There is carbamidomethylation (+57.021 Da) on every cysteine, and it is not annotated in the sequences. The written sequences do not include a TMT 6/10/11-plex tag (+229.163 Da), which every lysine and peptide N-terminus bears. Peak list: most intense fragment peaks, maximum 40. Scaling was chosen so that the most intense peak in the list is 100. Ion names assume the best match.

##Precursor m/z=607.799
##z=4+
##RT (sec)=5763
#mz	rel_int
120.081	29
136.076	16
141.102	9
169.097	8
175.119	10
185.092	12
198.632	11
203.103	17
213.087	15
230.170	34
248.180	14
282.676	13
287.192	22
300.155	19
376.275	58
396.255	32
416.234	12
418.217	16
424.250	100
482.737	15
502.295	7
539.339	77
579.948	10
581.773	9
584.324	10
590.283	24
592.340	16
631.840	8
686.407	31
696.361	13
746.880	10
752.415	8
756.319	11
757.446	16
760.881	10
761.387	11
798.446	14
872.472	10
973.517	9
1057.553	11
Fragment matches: y1 = 376.275; y2 = 539.339; y3 = 686.407; y4 = 757.446; y5 = 872.472; y6 = 973.517; b1 = 287.192; b2 = 424.250; b4 = 592.340; b7²⁺ = 418.217; b8²⁺ = 482.737; a2 = 396.255; internal-PA-CO = 141.102; internal-PA = 169.097; F immonium = 120.081; Y immonium = 136.076; cleaved tag = 230.170
What it could be: {"GHPAGGEENM(ox)TETDAFYK": "90%"}
Share of listed intensity explained: 64%
Backbone bonds with an ion: 11 of 17
From protein: Caspase-6 (CASP6, P55212)
Species: Homo sapiens
Measured neutral mass: 2427.167 Da
Stretches of unproven order: P3-A4, G5-E7, N9-E12

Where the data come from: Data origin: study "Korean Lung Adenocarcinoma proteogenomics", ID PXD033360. Organism: Homo sapiens. The protease used was trypsin. Run on Q Exactive, fragmented with HCD.